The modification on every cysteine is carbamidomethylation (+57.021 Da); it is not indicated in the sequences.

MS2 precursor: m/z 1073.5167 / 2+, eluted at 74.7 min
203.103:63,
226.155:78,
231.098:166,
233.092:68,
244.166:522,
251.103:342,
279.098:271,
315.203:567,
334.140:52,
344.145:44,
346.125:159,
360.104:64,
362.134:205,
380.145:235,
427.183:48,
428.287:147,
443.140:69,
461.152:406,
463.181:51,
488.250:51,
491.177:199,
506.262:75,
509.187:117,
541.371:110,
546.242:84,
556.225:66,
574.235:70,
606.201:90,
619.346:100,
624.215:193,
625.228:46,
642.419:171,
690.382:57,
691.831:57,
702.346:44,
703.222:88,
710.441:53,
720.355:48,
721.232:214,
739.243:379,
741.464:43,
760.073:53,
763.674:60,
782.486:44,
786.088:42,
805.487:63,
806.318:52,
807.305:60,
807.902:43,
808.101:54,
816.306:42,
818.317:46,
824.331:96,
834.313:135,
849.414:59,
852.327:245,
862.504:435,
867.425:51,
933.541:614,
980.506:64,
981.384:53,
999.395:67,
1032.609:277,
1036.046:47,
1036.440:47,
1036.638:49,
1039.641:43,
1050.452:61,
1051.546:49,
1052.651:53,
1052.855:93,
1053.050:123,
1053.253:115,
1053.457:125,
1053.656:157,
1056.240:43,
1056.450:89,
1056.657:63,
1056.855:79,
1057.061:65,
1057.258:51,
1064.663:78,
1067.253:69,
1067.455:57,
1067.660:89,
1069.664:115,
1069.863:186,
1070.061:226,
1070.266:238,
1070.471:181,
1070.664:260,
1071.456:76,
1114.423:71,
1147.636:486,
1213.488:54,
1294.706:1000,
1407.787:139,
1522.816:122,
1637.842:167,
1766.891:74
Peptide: N[Deamidated]YTEDDIFDVAGYTLIAPK 0.99
Elemental formula: C98H144N20O34
Monoisotopic mass: 2145.0154 Da
Precursor mass error: +1.6 ppm
Backbone bonds with an ion: 16 of 18
Taxon: Synechocystis sp.
Fragment ions:
203.103	internal TE-CO
226.155	y2-H2O
231.098	internal TE
244.166	y2
251.103	a2
279.098	b2
315.203	y3
344.145	internal DDI
346.125	internal TED
360.104	internal EDD
362.134	b3-H2O
380.145	b3
428.287	y4
461.152	internal TEDD
491.177	b4-H2O
509.187	b4
541.371	y5
606.201	b5-H2O
624.215	b5
642.419	y6
721.232	b6-H2O
739.243	b6
805.487	y7
824.331	a7
834.313	b7-H2O
852.327	b7
862.504	y8
933.541	y9
981.384	b8-H2O
999.395	b8
1032.609	y10
1114.423	b9
1147.636	y11
1213.488	b10
1294.706	y12
1407.787	y13
1522.816	y14
1637.842	y15
1766.891	y16

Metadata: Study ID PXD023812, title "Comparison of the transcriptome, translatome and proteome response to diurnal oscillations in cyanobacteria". The biological material was derived from Synechocystis sp. PCC 6803 substr. GT-I. Bead-beating lysis in 8 M urea/TEAB, DTT/CAA reduction-alkylation, Lys-C then trypsin digestion, C18 Sep-Pak cleanup; nanoLC on 50 cm C18 column, 90 min gradient, Q Exactive HF data-dependent Top 8 acquisition. Sample conditions: strain: PCC 6803 substrain GT-I; material: cells; medium: BG-11; setting: turbidostat photobioreactor, artificial day-night light regime, 7% CO2. Proteins were cut into peptides with trypsin. The instrument in this experiment was Q Exactive HF; ions were fragmented by HCD.